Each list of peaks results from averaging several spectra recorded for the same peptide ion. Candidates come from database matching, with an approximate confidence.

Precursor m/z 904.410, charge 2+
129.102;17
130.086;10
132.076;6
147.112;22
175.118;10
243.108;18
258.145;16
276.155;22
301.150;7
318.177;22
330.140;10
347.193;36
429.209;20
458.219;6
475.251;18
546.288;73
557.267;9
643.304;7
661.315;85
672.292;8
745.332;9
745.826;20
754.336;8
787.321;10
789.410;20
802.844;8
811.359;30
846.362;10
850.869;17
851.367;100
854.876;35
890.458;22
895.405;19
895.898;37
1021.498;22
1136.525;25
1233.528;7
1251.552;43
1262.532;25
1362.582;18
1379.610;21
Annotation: y1-H2O (129.102), y1-NH3 (130.086), y1 (147.112), internal-NQ (243.108), y2-H2O (258.145), y2 (276.155), b3 (301.150), internal-SNQ (330.140), y3 (347.193), b4 (429.209), y4 (475.251), y5 (546.288), b5 (557.267), y6-H2O (643.304), y6 (661.315), b6 (672.292), y13-H2O++ (745.332), y13-NH3++ (745.826), y13++ (754.336), b7 (787.321), y7 (789.410), y14-NH3++ (802.844), y14++ (811.359), y15-NH3++ (846.362), y15++ (854.876), y8 (890.458), precursor-H2O++ (895.405), precursor-NH3++ (895.898), y9 (1021.498), y10 (1136.525), y11 (1251.552), b11 (1262.532), y12-NH3 (1362.582), y12 (1379.610)
Plausible peptides:
1. VSNQQDDMTKN[Deamidated]AQAEK (very high)
Mods: deamidation on N11
Molecular formula: C71H118N22O31S
Calculated monoisotopic mass: 1806.8054 Da
Taxon: Escherichia coli
Order not fixed by the main ion series: none

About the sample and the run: Sample source (organism): Escherichia coli. Dissociation method: HCD.